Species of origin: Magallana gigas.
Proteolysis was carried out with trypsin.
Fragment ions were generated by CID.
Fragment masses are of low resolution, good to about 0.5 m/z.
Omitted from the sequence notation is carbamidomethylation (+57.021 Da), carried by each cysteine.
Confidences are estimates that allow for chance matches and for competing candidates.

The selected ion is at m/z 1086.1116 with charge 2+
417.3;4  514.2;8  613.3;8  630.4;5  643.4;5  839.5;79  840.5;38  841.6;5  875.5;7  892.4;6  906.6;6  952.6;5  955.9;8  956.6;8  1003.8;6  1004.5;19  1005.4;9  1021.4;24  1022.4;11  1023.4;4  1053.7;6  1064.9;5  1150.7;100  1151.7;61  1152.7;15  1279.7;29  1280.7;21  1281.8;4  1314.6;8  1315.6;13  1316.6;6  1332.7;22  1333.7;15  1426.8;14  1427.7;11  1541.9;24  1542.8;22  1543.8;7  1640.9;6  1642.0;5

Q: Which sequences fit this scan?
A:
* FLVGNVDFEPTIPVLLELR [99%]

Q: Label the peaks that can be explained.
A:
1150.7 → y10
839.5 → y7
1151.7 → y10 isotope
840.5 → y7 isotope
1279.7 → y11
1541.9 → y13
1021.4 → b9
1332.7 → b12
1542.8 → y13 isotope
1280.7 → y11 isotope
1004.5 → b9-NH3
1333.7 → b12 isotope
1426.8 → y12
1315.6 → b12-NH3
1427.7 → y12 isotope
1022.4 → b9 isotope
1005.4 → b9-NH3 isotope
1314.6 → b12-H2O
955.9 → y17++
613.3 → b6-NH3
514.2 → b5-NH3
875.5 → b8-NH3
1316.6 → b12-NH3 isotope
892.4 → b8
1640.9 → y14
906.6 → y16++
1053.7 → y9
643.4 → y5
630.4 → b6
952.6 → y8

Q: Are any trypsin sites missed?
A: Count: 0.